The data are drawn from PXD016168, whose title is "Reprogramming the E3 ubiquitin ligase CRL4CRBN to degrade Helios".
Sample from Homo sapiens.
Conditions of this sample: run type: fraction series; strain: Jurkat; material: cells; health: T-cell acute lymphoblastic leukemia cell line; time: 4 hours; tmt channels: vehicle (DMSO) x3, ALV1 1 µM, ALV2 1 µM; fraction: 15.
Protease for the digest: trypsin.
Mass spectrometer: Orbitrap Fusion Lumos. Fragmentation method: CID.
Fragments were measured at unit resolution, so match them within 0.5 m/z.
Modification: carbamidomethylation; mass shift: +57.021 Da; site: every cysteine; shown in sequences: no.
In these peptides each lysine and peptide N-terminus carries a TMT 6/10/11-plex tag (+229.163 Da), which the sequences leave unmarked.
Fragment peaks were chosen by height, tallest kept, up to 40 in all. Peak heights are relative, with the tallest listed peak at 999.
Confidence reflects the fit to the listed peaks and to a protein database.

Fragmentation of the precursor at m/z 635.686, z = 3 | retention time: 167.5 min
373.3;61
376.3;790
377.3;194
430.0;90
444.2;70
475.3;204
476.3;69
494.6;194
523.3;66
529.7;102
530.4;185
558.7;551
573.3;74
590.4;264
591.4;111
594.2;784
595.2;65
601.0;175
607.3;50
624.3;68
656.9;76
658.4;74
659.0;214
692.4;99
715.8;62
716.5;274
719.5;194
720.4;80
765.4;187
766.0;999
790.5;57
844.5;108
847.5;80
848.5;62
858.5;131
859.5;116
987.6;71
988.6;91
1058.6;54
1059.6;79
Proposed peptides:
1. ALEMAIEAGAEDVK, probability 0.99
Theoretical neutral mass: 1904.0331 Da | Backbone bonds with an ion: 8 of 13 | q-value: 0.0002 | Source protein: Translational activator of cytochrome c oxidase 1 (TACO1, Q9BSH4) | Position in protein: 206-219 | Organism: Homo sapiens | Precursor neutral mass: 1904.036 Da | Residues the ladder does not order: A1-I6
Fragment annotation: 376.3 y1 | 594.2 b10^2+ | 558.7 b9^2+ | 590.4 y3 | 475.3 y2 | 719.5 y4 | 494.6 b7^2+ | 377.3 y1 isotope | 765.4 b13^2+ | 858.5 b6 | 591.4 y3 isotope | 529.7 b8^2+ | 847.5 y6 | 720.4 y4 isotope | 573.3 y3-NH3 | 658.4 b11^2+ | 987.6 b7 | 476.3 y2 isotope | 715.8 b12^2+ | 790.5 y5 | 1058.6 b8 | 607.3 y10-H2O^2+